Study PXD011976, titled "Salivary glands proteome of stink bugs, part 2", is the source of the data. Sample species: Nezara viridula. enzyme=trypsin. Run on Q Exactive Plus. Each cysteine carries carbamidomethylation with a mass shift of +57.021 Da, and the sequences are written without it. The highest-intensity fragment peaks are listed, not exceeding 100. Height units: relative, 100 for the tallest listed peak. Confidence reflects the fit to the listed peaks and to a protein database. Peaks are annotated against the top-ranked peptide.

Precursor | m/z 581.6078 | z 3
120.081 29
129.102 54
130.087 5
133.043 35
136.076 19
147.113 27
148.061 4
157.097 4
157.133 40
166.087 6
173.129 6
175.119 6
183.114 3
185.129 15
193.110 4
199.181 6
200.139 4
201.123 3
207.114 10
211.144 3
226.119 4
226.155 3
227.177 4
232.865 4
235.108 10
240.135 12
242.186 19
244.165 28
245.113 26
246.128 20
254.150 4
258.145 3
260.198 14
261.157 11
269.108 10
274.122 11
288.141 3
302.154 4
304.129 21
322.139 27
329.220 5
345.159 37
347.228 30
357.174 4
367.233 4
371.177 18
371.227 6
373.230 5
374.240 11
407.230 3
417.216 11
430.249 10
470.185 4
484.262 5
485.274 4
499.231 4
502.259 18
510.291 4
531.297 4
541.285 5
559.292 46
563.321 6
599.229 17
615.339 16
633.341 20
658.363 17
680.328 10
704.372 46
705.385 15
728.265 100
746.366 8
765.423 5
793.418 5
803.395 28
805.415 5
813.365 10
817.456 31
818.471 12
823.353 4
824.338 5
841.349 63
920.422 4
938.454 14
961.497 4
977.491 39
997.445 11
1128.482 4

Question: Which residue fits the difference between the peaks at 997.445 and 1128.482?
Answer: The residue matching the gap of 131.037 is methionine (M), residue mass 131.040.

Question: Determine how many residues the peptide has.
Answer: Number of residues: 15.

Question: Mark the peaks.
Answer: y1 = 148.061, y2 = 245.113, b2 = 269.108, int(VGM) = 288.141, int(GMI) = 302.154, int(MIK) = 373.230, int(GMIK) = 430.249, b4 = 470.185, b9^2 = 499.231, y4 = 502.259, b5 = 599.229, y5 = 615.339, b6 = 728.265, y6 = 746.366, y7 = 803.395, b7-H2O = 823.353, b7-NH3 = 824.338, b7 = 841.349, b9 = 997.445, b10 = 1128.482

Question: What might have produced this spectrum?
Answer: HMNSEEIVGMIKEPE
How sure: very strong
Probably co-isolated: ALCLAMQLNK/2 at m/z 581.31, with y1 = 147.113, b2 = 185.129, y2 = 261.157, b3 = 345.159, y3 = 374.240, y5 = 633.341, y8 = 977.491